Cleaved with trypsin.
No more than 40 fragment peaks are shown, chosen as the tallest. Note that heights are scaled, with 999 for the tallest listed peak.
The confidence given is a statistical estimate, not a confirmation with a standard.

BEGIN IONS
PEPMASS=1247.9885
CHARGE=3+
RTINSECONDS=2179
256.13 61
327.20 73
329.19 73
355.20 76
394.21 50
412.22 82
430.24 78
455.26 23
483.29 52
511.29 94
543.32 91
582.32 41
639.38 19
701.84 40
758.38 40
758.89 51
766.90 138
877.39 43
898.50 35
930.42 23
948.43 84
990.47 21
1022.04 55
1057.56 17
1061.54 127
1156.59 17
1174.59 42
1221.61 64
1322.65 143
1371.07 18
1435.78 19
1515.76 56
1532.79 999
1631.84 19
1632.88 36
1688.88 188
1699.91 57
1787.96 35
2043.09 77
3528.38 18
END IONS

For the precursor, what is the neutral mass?
The calculation (m/z − 1.00728) × 3 returns 3740.944 Da.

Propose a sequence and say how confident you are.
LVESFDDAAILNNLLAPSAVGVPITC(+57.02)YQNIITGPR (confidence 0.99)

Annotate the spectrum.
int APS 256.13 | int AVGV 327.20 | y3 329.19 | int PSAV 355.20 | int PSAVG 412.22 | y4 430.24 | int ILNN 455.26 | int PSAVGV 511.29 | y5 543.32 | y6-NH3 639.38 | y13-NH3++ 758.38 | y13-NH3++ M+1 758.89 | y13++ 766.90 | b8 877.39 | y8 898.50 | b9-H2O 930.42 | b9 948.43 | y19++ 1022.04 | y20++ 1057.56 | b10 1061.54 | b11-H2O 1156.59 | b11 1174.59 | y10 1221.61 | y11 1322.65 | b14 1515.76 | y13 1532.79 | y14 1631.84 | y15 1688.88 | b16 1699.91 | y16 1787.96 | y19 2043.09

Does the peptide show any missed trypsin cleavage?
None were missed.